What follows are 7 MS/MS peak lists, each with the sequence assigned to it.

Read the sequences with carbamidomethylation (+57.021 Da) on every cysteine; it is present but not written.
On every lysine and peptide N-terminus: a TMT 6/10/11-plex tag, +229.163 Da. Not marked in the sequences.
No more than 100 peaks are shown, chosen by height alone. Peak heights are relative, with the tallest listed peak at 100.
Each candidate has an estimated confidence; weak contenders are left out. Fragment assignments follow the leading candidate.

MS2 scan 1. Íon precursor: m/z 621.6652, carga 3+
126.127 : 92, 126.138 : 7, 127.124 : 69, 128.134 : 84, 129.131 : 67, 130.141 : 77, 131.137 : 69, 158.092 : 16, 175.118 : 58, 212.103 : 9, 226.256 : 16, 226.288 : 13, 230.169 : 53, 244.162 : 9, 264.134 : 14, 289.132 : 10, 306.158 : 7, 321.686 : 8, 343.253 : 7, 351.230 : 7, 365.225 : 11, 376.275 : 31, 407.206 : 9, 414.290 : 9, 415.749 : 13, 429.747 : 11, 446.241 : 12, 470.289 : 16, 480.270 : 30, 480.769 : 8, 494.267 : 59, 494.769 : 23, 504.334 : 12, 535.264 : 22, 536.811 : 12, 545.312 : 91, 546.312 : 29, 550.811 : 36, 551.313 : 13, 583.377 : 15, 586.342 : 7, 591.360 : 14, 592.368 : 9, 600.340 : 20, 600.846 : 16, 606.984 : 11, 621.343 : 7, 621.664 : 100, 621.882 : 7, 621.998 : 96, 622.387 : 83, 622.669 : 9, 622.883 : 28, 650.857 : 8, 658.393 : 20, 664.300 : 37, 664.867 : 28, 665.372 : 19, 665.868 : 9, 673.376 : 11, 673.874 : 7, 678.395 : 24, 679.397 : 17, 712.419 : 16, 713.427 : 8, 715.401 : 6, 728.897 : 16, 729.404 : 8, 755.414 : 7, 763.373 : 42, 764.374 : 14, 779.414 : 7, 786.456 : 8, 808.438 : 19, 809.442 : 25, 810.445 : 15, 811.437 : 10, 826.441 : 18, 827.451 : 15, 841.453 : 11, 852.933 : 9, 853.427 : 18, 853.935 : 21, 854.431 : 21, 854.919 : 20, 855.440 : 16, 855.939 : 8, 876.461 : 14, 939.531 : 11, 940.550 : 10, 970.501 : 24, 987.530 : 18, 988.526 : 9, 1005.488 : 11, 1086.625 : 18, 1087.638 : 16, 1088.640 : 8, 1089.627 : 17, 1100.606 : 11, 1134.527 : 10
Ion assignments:
reporter	126.127
reporter	127.124
reporter	128.134
reporter	129.131
reporter	130.141
reporter	131.137
y1-NH3	158.092
y1	175.118
intact tag	230.169
b2^2	244.162
y2-NH3	289.132
y2	306.158
b4^2	365.225
y3	407.206
b5^2	429.747
b2-NH3	470.289
b6^2	494.267
b6^2 isotope	494.769
y4	535.264
b7^2	550.811
b7^2 isotope	551.313
b3-NH3	583.377
b8^2	600.340
b8^2 isotope	600.846
precursor^3	621.664
precursor^3 isotope	621.998
y5	664.300
b9^2	664.867
b9^2 isotope	665.372
b4-NH3	712.419
b4-NH3 isotope	713.427
b10^2	728.897
b10^2 isotope	729.404
y6	763.373
y6 isotope	764.374
b11^2	779.414
b5-NH3	841.453
y7	876.461
b6-NH3	970.501
b6	987.530
b6 isotope	988.526
y8	1005.488
b7	1100.606
y9	1134.527
Assignment: TRLEEEIVEQTMR - near certain, 99%
Mass error: -1.8 ppm
Intensity explained: 60%
Backbone bonds with an ion: 10 of 12

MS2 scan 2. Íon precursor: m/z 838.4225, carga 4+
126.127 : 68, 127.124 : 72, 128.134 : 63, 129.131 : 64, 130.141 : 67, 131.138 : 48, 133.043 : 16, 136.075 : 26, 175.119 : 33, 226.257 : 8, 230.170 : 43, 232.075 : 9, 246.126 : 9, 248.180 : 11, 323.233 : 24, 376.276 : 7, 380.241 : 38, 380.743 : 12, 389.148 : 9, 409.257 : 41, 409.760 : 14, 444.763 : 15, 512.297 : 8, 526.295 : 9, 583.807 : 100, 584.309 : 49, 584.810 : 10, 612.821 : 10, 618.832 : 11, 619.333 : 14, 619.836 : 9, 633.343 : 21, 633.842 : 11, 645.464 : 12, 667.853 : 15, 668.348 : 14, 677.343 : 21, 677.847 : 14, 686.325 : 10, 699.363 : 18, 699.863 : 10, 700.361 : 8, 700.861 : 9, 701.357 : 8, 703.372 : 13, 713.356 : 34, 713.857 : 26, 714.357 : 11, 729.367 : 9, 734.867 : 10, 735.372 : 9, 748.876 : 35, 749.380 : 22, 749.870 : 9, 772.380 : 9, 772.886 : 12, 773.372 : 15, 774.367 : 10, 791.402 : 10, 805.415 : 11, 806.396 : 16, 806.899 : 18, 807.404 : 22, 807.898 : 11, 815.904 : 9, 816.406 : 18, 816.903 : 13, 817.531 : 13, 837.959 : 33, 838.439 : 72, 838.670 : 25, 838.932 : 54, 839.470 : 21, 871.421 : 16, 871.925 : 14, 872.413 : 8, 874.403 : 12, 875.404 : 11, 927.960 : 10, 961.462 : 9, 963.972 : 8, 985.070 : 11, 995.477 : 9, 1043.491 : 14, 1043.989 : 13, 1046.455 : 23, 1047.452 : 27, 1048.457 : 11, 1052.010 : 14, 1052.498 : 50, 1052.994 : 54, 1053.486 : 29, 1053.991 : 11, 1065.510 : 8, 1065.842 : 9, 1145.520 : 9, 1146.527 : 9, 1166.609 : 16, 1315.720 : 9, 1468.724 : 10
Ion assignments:
reporter	126.127
reporter	127.124
reporter	128.134
reporter	129.131
reporter	130.141
reporter	131.138
immonium C(cam)	133.043
immonium Y	136.075
y1	175.119
intact tag	230.170
int CA	232.075
y3^2	323.233
b3^2	380.241
b3^2 isotope	380.743
int CLD	389.148
y5^2	409.257
y5^2 isotope	409.760
b4^2	444.763
b5^2	526.295
b6^2	583.807
b6^2 isotope	584.309
b6^2 2nd isotope	584.810
y8^2	612.821
b7^2	633.343
b7^2 isotope	633.842
y3	645.464
y9^2	677.343
y9^2 isotope	677.847
b8^2	713.356
b8^2 isotope	713.857
b8^2 2nd isotope	714.357
y10^2	734.867
y10^2 isotope	735.372
b9^2	748.876
b9^2 isotope	749.380
y11^2	791.402
b10^2	805.415
y12^2	871.421
y12^2 isotope	871.925
y13^2	927.960
y15^2	1043.491
y15^2 isotope	1043.989
b6	1166.609
y10	1468.724
Assignment: KGDEYDVCAICLDEYEDGDKLR - very likely, 90%
Mass error: +5.8 ppm
Intensity explained: 57%
Backbone bonds with an ion: 15 of 21

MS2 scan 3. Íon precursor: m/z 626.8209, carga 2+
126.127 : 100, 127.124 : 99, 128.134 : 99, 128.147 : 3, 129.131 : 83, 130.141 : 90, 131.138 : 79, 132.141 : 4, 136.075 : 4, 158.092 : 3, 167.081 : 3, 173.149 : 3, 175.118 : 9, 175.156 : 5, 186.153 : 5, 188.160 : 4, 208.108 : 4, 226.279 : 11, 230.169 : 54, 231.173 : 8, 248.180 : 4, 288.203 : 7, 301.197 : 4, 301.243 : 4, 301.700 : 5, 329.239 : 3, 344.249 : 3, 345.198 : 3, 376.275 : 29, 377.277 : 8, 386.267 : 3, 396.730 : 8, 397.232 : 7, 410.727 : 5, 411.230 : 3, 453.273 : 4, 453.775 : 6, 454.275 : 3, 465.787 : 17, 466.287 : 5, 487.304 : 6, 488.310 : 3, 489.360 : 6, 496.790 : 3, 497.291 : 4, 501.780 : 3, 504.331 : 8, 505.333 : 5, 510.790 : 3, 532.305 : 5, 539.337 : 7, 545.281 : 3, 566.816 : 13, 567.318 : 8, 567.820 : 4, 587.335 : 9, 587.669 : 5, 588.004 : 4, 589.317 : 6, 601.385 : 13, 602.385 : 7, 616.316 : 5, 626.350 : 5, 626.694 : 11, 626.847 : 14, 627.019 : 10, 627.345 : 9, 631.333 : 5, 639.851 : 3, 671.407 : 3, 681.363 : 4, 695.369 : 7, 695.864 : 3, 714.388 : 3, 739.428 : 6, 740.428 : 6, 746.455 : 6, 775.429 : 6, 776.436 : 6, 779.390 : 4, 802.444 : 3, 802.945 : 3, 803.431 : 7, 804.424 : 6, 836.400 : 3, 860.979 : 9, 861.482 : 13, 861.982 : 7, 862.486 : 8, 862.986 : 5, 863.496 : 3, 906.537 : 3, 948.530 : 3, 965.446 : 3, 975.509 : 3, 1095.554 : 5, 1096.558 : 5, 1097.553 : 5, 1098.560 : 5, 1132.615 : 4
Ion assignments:
reporter	126.127
reporter	127.124
reporter	128.134
reporter	129.131
reporter	130.141
reporter	131.138
reporter isotope	132.141
immonium Y	136.075
y1-NH3	158.092
y1	175.118
intact tag	230.169
intact tag isotope	231.173
y2	288.203
b1	345.198
b3	545.281
b4	616.316
b5	779.390
b6	836.400
b7	965.446
Assignment: DEAAYGELR - very likely, 90%
Mass error: -2.1 ppm
Intensity explained: 58%
Backbone bonds with an ion: 7 of 8

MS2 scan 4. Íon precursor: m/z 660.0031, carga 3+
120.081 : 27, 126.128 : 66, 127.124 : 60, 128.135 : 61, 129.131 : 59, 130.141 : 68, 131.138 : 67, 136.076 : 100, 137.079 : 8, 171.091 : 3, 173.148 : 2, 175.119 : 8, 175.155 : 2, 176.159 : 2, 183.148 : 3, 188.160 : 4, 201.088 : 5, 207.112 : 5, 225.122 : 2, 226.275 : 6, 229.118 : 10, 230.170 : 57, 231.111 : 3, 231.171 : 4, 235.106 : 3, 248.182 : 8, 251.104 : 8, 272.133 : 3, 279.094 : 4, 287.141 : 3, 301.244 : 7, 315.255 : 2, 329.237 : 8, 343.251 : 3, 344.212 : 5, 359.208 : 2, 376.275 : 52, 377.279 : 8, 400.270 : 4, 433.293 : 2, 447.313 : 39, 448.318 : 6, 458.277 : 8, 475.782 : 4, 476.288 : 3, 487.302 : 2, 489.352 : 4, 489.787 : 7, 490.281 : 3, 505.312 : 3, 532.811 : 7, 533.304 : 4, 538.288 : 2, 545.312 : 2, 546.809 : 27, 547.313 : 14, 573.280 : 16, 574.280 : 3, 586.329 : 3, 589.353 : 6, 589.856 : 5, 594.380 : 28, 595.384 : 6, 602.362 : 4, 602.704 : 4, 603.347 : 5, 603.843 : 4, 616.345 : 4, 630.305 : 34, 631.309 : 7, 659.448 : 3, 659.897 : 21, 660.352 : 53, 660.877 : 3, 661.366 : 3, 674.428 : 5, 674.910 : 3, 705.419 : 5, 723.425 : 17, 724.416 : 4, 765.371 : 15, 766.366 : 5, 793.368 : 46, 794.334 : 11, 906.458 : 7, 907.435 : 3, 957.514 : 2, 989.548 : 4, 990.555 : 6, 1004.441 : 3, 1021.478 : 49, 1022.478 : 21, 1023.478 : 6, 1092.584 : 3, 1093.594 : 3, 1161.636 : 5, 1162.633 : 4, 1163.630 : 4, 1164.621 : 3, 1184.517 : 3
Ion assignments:
immonium F	120.081
reporter	126.128
reporter	127.124
reporter	128.135
reporter	129.131
reporter	130.141
reporter	131.138
immonium Y	136.076
immonium Y isotope	137.079
int AE	201.088
int YA-CO	207.112
int ID	229.118
intact tag	230.170
intact tag isotope	231.171
int YA	235.106
b1	344.212
y1	376.275
y1 isotope	377.279
y2	447.313
y2 isotope	448.318
b3	573.280
b3 isotope	574.280
y3	594.380
y3 isotope	595.384
b4	630.305
b4 isotope	631.309
y4-H2O	705.419
y4	723.425
a5	765.371
b5	793.368
b6	906.458
y6	957.514
b7-NH3	1004.441
b7	1021.478
b7 isotope	1022.478
b7 2nd isotope	1023.478
Assignment: NNDGYIDYAEFAK - near certain, 99%
Mass error: -0.5 ppm
Intensity explained: 73%
Backbone bonds with an ion: 10 of 12

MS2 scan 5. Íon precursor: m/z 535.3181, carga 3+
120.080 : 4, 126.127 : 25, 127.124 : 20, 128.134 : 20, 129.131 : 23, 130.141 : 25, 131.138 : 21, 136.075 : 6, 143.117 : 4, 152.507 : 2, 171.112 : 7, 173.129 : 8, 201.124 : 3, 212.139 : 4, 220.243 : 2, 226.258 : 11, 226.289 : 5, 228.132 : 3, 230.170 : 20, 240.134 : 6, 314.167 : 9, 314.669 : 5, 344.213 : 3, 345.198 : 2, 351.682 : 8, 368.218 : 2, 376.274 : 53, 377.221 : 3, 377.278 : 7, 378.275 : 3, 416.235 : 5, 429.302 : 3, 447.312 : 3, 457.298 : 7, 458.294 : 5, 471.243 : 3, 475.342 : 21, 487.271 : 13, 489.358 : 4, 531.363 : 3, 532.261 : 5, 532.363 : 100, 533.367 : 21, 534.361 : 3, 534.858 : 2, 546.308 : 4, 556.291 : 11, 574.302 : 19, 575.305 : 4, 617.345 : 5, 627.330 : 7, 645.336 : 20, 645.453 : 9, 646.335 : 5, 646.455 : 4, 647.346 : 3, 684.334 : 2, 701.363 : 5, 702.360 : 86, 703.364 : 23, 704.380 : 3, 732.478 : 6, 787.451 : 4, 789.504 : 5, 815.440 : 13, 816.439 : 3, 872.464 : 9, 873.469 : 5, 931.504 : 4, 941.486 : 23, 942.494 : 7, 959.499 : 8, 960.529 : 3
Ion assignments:
reporter	126.127
reporter	127.124
reporter	128.134
reporter	129.131
reporter	130.141
reporter	131.138
int GL-CO	143.117
int GL	171.112
int SI-CO	173.129
int SI	201.124
int GLG	228.132
intact tag	230.170
b1	345.198
y1	376.274
y1 isotope	377.278
b2	416.235
y2	475.342
b3	487.271
y3	532.363
y3 isotope	533.367
a4	546.308
b4-H2O	556.291
b4	574.302
b4 isotope	575.305
a5	617.345
b5-H2O	627.330
b5	645.336
y4	645.453
b5 isotope	646.335
y4 isotope	646.455
b6	702.360
b6 isotope	703.364
y5	732.478
a7	787.451
y6	789.504
b7	815.440
b7 isotope	816.439
b8	872.464
b8 isotope	873.469
a9	931.504
b9-H2O	941.486
b9-H2O isotope	942.494
b9	959.499
Assignment: DAASAGLGSIGVK - near certain, 99%
Mass error: -1.4 ppm
Intensity explained: 84%
Backbone bonds with an ion: 12 of 12

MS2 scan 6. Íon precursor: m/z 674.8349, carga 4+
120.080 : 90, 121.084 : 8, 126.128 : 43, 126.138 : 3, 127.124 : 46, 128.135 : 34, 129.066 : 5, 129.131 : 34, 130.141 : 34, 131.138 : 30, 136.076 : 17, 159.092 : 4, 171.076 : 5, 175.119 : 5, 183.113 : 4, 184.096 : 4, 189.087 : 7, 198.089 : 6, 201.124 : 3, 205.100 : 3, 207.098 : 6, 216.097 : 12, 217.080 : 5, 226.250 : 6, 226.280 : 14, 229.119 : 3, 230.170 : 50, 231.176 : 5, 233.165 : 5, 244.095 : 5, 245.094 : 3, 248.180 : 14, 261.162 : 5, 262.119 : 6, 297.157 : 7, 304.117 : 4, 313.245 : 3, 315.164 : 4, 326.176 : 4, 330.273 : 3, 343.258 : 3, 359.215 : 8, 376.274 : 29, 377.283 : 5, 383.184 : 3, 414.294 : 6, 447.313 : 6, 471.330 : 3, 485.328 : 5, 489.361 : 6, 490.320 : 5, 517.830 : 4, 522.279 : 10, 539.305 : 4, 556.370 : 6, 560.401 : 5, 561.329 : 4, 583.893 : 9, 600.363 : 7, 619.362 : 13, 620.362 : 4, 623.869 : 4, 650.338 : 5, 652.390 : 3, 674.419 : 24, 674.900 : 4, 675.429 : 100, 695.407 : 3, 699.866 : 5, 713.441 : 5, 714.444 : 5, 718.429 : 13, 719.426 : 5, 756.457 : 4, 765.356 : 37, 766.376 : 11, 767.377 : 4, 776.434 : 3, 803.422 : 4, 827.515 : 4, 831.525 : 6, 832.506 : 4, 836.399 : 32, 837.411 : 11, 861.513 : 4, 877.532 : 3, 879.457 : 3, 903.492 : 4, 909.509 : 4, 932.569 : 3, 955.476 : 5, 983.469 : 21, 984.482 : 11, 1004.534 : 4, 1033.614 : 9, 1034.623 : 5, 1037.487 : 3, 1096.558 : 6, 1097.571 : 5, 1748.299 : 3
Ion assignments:
immonium F	120.080
immonium F isotope	121.084
reporter	126.128
reporter	127.124
reporter	128.135
reporter	129.131
reporter	130.141
reporter	131.138
immonium Y	136.076
y2-H2O	189.087
y2	207.098
intact tag	230.170
intact tag isotope	231.176
y3-H2O	304.117
b1	359.215
b2	522.279
b3	650.338
b4	765.356
b5	836.399
a6	955.476
b6	983.469
b6 isotope	984.482
b7	1096.558
b7 isotope	1097.571
Assignment: EYQDAFLFNELKGETMDTS - very likely, 90%
Mass error: +0.4 ppm
Intensity explained: 51%
Backbone bonds with an ion: 8 of 18

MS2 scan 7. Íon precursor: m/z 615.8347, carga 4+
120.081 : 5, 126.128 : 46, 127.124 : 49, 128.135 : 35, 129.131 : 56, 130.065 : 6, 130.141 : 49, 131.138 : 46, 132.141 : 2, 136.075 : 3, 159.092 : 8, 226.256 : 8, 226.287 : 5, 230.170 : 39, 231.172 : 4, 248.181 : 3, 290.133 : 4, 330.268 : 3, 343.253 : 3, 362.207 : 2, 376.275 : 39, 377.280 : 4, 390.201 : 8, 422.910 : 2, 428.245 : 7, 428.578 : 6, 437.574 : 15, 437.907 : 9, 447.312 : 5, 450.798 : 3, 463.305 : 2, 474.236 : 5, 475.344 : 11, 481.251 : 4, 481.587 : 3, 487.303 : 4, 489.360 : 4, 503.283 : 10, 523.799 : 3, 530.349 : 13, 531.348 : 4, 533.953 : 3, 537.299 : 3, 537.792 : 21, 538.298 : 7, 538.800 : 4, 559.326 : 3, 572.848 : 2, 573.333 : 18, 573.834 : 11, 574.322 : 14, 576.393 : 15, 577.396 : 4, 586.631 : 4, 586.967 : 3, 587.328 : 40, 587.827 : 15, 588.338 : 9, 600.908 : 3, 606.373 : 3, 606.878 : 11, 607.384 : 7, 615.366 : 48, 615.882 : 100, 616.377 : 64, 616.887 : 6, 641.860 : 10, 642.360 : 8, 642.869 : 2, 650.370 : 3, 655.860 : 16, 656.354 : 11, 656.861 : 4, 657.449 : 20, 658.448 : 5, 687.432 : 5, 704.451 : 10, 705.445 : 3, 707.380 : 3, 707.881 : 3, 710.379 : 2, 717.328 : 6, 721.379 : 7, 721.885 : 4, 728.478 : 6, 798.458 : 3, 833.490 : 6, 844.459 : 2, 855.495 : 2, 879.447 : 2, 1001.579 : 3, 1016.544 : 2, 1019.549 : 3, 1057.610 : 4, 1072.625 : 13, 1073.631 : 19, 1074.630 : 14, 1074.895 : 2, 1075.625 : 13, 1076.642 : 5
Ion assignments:
reporter	126.128
reporter	127.124
reporter	128.135
reporter	129.131
reporter	130.141
reporter	131.138
reporter isotope	132.141
immonium W	159.092
intact tag	230.170
intact tag isotope	231.172
y1	376.275
y1 isotope	377.280
b7^3	437.574
b7^3 isotope	437.907
b2	474.236
y2	475.344
b8^3	481.251
b8^3 isotope	481.587
b5^2	537.792
b5^2 isotope	538.298
b5^2 2nd isotope	538.800
y3	576.393
y3 isotope	577.396
b6^2	587.328
b6^2 isotope	587.827
b7^2	655.860
y4-NH3	687.432
y4	704.451
b4	717.328
b8^2	721.379
b8^2 isotope	721.885
y5	833.490
Assignment: EDQDKVHMWEQTVK - near certain, 99%
Mass error: +0.4 ppm
Intensity explained: 50%
Backbone bonds with an ion: 11 of 13

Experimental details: The sample derives from Homo sapiens. enzyme=trypsin. Fragmentation by HCD; spectra measured on Orbitrap Fusion.